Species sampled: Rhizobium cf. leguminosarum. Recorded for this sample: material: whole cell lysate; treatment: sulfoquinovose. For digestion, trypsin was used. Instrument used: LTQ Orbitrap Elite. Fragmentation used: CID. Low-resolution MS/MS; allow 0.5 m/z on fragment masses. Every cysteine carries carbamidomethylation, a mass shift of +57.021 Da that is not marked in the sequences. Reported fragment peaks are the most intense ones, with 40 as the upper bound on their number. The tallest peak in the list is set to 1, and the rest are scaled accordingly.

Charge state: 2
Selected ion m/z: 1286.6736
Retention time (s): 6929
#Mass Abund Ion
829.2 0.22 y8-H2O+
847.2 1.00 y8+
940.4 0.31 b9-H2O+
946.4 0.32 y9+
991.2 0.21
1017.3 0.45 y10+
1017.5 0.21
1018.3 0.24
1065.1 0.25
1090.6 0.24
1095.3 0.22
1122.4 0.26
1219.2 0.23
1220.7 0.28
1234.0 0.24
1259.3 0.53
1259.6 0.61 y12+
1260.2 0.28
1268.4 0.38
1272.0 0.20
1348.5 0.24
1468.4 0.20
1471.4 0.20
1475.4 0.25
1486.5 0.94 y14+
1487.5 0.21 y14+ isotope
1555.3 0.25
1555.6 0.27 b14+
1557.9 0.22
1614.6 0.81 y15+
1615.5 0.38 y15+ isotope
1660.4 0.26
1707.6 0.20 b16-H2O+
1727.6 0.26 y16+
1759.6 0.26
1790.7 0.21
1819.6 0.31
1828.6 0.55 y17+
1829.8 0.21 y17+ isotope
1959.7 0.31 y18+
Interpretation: LSELGLMTIQNINQAVETLSGGQR
Match confidence: highly likely
PTMs: none
Theoretical neutral mass: 2571.3327 Da
Error: -0.0 ppm
Matched intensity: 53%
Precursor neutral mass: 2571.333 Da